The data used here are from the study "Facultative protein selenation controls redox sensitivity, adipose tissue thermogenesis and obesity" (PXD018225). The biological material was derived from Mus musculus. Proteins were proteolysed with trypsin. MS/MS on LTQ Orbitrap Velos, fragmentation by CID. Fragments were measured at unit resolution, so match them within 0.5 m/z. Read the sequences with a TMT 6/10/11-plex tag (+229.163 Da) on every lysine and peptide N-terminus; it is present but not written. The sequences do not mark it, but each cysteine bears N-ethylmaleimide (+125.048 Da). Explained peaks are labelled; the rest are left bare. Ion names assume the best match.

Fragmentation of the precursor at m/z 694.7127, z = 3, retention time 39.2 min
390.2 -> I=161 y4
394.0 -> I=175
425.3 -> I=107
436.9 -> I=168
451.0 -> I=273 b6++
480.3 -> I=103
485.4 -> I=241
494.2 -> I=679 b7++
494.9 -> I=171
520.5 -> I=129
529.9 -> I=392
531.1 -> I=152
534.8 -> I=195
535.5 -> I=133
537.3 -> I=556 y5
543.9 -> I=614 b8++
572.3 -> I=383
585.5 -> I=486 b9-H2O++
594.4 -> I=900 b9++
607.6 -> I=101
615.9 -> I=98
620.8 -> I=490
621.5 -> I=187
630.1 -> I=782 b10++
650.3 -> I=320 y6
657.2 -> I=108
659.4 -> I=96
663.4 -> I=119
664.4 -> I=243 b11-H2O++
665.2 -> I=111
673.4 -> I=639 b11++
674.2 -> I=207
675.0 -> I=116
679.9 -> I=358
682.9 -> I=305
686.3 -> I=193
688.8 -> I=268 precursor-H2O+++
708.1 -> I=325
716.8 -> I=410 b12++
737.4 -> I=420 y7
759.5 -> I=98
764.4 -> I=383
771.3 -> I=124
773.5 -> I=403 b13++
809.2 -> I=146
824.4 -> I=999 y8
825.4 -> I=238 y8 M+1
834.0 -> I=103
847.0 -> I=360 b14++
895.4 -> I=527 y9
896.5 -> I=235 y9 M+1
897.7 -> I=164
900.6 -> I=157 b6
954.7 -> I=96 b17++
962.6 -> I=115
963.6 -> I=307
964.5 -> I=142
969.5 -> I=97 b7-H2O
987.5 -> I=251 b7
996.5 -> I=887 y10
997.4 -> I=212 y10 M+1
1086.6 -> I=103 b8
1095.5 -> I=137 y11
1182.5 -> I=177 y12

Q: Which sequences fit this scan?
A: RNETGLSVTASSLFTGGR [0.99]

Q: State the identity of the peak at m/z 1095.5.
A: The identity of the m/z 1095.5 peak is y11: the last 11 residues (VTASSLFTGGR), charge 1+.

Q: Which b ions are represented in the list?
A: b6, b7, b8, b9, b10, b11, b12, b13, b14 and b17.

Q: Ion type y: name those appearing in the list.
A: y4, y5, y6, y7, y8, y9, y10, y11 and y12.